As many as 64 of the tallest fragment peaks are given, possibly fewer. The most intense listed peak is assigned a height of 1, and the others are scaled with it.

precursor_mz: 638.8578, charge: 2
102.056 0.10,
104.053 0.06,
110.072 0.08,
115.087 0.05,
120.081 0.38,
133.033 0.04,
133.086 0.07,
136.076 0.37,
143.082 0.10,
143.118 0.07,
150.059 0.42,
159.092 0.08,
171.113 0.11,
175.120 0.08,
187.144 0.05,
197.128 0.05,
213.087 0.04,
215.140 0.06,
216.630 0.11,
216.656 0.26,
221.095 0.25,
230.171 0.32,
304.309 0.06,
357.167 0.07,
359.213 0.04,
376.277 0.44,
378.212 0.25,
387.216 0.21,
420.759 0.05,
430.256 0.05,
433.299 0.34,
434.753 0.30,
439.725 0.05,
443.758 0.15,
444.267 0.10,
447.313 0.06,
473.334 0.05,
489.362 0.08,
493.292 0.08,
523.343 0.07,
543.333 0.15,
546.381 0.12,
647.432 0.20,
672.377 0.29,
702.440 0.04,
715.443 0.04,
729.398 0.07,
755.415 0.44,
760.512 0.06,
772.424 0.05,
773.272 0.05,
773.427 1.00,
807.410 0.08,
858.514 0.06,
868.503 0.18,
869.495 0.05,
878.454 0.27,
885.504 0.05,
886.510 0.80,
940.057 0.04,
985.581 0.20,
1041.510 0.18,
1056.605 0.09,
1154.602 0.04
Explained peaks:
150.059  y1
221.095  y2
359.213  b1
430.256  b2
543.333  b3
672.377  b4
773.427  b5
886.510  b6
985.581  b7
1056.605  b8
755.415  b5-H2O
868.503  b6-H2O
858.514  a6
102.056  imm E
104.053  imm M
230.171  cleaved tag
Call: [TMT6plex]-EAIETIVAAM (high, 99%)
Modified residues: a TMT 6/10/11-plex tag on the N-terminus | Precursor error: +4.9 ppm | Intensity explained: 44% | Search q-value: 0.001 | Precursor neutral mass: 1275.701 Da | Specificity: one end was not made by the enzyme | Order not fixed by the main ion series: none

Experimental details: Biological source: Rattus norvegicus. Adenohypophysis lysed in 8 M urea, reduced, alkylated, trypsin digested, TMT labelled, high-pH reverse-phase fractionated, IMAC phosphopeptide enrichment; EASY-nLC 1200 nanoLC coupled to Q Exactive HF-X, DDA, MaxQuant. The sample: material: adenohypophysis; multiplexed conditions: negative control and GnRH (gonadorelin) treated. The protease here was trypsin. Fragment ions were generated by HCD.